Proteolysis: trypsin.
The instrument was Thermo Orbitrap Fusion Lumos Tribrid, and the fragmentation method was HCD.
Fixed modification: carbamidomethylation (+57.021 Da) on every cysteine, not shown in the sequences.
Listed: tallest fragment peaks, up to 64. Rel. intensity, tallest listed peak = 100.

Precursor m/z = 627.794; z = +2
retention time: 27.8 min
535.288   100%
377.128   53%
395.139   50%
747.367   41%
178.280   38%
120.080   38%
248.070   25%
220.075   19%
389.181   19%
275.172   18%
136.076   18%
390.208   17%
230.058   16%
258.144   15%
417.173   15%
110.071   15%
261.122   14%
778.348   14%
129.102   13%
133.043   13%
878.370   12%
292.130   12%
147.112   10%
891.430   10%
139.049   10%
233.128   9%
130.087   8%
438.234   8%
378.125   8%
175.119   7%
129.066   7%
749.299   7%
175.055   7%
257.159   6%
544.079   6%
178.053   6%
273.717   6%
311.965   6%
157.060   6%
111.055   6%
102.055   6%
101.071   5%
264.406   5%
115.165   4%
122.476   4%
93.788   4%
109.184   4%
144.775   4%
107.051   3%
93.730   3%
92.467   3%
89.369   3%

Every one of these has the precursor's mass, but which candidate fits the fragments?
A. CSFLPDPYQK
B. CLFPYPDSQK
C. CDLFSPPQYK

Choice A, CSFLPDPYQK.

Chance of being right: 99%
Matched peaks:
imm. Q: 101.071
imm. F: 120.080
y1-H2O: 129.102
y1-NH3: 130.087
a1: 133.043
imm. Y: 136.076
y1: 147.112
a2: 220.075
b2-H2O: 230.058
internal-PY-CO: 233.128
b2: 248.070
y2-H2O: 257.159
y2-NH3: 258.144
internal-PY: 261.122
y2: 275.172
internal-YQ: 292.130
b3-H2O: 377.128
internal-PYQ: 389.181
b3: 395.139
y3: 438.234
y4: 535.288
y6: 747.367